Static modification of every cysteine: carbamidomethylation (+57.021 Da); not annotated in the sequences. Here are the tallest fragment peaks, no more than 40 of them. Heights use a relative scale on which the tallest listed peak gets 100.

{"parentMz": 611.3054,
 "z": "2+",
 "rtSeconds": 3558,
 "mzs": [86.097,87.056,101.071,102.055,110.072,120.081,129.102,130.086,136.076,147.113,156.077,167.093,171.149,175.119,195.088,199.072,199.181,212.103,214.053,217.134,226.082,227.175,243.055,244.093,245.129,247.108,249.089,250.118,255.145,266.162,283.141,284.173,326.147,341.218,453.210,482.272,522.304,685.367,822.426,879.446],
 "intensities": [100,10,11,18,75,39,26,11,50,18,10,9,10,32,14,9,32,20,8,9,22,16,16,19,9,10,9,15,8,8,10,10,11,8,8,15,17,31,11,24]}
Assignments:
  175.119 y1
  522.304 y4
  685.367 y5
  822.426 y6
  879.446 y7
  244.093 b2
  226.082 b2-18
  102.055 a1
  167.093 internal-GH-28
  195.088 internal-GH
  86.097 imm. L/I
  87.056 imm. N
  110.072 imm. H
  120.081 imm. F
  136.076 imm. Y
Candidates, best first:
1. ENVGHYSIFR (99%)
Modified residues: none
Monoisotopic mass: 1220.5938 Da
Mass error: +2.0 ppm
Cleavages seen: 6 of 9

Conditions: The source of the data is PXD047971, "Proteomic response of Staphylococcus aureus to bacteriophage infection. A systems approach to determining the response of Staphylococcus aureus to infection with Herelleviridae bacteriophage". Species: Staphylococcus aureus. The sample: strain: SA191REV (sequence type 239); material: cells; medium: LB. Digestion of the proteins employed trypsin. Instrument for these spectra: Q Exactive HF.